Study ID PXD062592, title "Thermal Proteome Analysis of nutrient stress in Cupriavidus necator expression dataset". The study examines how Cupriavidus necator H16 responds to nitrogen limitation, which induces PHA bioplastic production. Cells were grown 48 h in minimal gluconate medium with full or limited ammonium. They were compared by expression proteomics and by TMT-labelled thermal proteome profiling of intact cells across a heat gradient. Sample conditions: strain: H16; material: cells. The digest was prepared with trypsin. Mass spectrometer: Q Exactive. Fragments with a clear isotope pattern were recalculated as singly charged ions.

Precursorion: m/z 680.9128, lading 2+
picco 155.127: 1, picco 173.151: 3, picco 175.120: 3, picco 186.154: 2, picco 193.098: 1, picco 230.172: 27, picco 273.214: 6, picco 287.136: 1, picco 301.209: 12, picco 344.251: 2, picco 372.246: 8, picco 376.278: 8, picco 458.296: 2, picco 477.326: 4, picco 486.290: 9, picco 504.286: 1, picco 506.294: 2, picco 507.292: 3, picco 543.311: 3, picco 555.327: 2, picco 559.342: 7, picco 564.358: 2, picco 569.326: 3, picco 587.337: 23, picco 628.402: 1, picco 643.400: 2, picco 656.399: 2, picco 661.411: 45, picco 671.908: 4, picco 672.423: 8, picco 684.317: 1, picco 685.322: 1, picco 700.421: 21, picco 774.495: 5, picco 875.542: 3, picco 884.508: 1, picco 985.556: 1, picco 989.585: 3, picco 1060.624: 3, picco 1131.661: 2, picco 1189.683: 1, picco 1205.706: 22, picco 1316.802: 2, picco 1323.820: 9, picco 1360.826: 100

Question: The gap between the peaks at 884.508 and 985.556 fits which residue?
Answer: A difference of 101.048 is observed; it matches threonine (T), residue mass 101.048.

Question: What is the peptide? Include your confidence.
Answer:
- [TMT6plex]-AANTIPSTK[TMT6plex] 99%

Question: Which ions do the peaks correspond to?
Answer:
mz,ion
230.172,intact tag
273.214,a1
287.136,ANT internal
301.209,b1
344.251,a2
372.246,b2
376.278,y1
458.296,a3
477.326,y2
486.290,b3
559.342,a4
564.358,y3
569.326,b4-H2O
587.337,b4
643.400,y4-H2O
661.411,y4
671.908,precursor-H2O(2+)
672.423,a5
700.421,b5
774.495,y5
875.542,y6
884.508,b7
985.556,b8
989.585,y7
1060.624,y8
1360.826,precursor

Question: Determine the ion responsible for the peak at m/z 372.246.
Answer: Ion b2 is the peak at m/z 372.246: the first 2 residues (AA), charge 1+.

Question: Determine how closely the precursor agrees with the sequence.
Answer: The calculated m/z is 680.9137, so the error is -1.3 ppm.